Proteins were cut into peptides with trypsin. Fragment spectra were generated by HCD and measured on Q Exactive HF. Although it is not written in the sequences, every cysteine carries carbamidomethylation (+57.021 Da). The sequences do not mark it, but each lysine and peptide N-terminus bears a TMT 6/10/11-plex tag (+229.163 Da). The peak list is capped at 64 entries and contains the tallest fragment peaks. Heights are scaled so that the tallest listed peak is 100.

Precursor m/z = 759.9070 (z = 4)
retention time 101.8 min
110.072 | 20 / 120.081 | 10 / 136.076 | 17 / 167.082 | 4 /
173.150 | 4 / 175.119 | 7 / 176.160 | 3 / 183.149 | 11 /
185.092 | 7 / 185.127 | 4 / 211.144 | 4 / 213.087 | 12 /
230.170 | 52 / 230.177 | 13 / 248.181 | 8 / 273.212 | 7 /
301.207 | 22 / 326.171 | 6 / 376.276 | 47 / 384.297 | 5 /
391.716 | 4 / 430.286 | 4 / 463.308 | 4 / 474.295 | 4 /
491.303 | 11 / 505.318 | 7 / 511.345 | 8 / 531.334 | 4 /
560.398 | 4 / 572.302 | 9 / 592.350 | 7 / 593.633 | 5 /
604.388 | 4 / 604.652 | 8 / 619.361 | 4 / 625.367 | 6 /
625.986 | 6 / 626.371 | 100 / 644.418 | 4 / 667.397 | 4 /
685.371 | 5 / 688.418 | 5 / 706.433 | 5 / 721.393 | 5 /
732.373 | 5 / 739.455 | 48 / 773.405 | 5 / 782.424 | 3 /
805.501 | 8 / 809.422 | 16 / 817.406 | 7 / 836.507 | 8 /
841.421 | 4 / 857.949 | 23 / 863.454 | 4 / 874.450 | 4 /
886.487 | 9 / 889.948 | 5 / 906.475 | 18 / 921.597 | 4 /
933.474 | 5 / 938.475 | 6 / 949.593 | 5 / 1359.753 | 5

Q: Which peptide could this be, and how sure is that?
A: APLDIPIPDPPPKDDEM[+15.9949]ETDK
Match probability: 99%

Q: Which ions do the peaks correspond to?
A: 376.276 -> y1, 491.303 -> y2, 592.350 -> y3, 721.393 -> y4, 841.421 -> y10(2+), 889.948 -> y11(2+), 593.633 -> y11(3+), 938.475 -> y12(2+), 625.986 -> y12(3+), 301.207 -> b1, 511.345 -> b3, 626.371 -> b4, 739.455 -> b5, 836.507 -> b6, 949.593 -> b7, 933.474 -> y6-64, 809.422 -> y10-64(2+), 857.949 -> y11-64(2+), 906.475 -> y12-64(2+), 273.212 -> a1, 921.597 -> a7, 183.149 -> internal PL-28, 185.092 -> internal PD-28, 211.144 -> internal PL, 213.087 -> internal PD, 326.171 -> internal PLD, 667.397 -> internal PPKD, 685.371 -> internal PKDD, 782.424 -> internal PPKDD, 230.170 -> whole tag

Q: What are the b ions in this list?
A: b1, b3, b4, b5, b6 and b7.

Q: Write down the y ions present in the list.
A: y1, y2, y3, y4, y10, y11 and y12.

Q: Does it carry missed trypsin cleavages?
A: Cleavage was missed after K13, for a total of 1.

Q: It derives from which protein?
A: Proteasome activator complex subunit 2 (PSME2, Q9UL46), residues 62 to 82.